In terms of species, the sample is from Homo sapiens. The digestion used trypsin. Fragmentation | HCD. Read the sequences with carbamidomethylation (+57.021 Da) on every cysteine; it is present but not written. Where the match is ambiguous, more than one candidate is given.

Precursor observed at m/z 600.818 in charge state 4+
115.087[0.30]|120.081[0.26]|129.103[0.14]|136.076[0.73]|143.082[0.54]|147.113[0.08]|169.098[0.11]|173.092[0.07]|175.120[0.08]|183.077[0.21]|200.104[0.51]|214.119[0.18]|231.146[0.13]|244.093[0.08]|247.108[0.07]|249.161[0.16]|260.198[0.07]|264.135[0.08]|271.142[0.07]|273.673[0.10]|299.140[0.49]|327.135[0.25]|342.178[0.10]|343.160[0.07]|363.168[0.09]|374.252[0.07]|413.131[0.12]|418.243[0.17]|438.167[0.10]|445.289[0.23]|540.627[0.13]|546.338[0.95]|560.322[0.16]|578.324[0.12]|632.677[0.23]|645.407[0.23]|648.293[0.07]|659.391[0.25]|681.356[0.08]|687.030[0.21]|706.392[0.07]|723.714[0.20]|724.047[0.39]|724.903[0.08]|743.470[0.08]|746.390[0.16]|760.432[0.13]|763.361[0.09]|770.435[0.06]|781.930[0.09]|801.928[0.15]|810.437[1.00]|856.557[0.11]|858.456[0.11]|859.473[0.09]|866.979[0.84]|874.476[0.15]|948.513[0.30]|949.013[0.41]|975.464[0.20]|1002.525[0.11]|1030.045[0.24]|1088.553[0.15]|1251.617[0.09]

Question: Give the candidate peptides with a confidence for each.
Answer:
1. AAAQYYLGNFRSALNDVTAARK, probability 99%

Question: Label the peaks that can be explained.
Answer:
y1 147.113
y3 374.252
y4 445.289
y5 546.338
y5^2 273.673
y6 645.407
y7 760.432
y8 874.476
y13^2 724.903
y14^2 781.930
y15^2 810.437
y15^3 540.627
y16^2 866.979
y16^3 578.324
y17^2 948.513
y17^3 632.677
y18^2 1030.045
y18^3 687.030
b2 143.082
b3 214.119
b4 342.178
y1-18 129.103
y15-17^2 801.928
a2 115.087
internal TA 173.092
internal AQ 200.104
internal AAQ 271.142
internal YY-28 299.140
internal YY 327.135
internal LND 343.160
internal AQY 363.168
imm(F) 120.081
imm(Y) 136.076
y17^2+i 949.013

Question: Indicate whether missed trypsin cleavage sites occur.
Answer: 2 skipped, after R11 and R21.

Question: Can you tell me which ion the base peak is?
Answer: That peak, m/z 810.437, is y15^2: the last 15 residues (GNFRSALNDVTAARK), charge 2+.

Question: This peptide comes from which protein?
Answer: Tetratricopeptide repeat protein 4 (TTC4, O95801), residues 124 to 145.

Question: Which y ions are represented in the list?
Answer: y1, y3, y4, y5, y6, y7, y8, y13, y14, y15, y16, y17 and y18.